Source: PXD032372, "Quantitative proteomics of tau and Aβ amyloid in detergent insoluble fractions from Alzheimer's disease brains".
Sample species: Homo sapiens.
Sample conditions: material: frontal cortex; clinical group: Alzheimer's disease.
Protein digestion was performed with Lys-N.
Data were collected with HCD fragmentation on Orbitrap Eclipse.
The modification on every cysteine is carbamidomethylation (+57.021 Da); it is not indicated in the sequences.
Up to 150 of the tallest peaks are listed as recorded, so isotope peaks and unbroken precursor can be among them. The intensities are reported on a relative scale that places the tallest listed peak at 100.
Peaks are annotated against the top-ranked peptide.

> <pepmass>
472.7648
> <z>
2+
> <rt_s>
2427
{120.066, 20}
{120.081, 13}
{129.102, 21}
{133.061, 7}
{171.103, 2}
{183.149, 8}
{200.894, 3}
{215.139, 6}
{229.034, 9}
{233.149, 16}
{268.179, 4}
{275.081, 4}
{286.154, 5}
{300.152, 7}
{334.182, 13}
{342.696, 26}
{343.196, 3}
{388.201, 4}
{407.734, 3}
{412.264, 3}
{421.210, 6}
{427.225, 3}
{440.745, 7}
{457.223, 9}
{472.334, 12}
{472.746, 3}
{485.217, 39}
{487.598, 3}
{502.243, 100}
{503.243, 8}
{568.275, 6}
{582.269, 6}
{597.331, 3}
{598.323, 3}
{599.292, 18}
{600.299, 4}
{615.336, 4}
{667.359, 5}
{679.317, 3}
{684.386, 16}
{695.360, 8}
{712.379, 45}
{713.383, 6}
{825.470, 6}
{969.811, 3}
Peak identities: 120.066 y1 +T, 233.149 y2 +I, 388.201 b3 +KVC, 502.243 b4 +N, 599.292 b5 +P, 300.152 b5^2, 712.379 b6 +I, 825.470 b7 +I, 215.139 y2-H2O, 485.217 b4-NH3, 582.269 b5-NH3, 695.360 b6-NH3, 684.386 a6, 275.081 CN internal, 503.243 b4+i, 600.299 b5+i, 713.383 b6+i
Peptide: KVCNPIIT
Conf.: very strong
Modifications: only the fixed ones; Cleavages seen: 5 of 7; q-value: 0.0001; From protein: Heat shock cognate 71 kDa protein (HSPA8, P11142); Taxon: Homo sapiens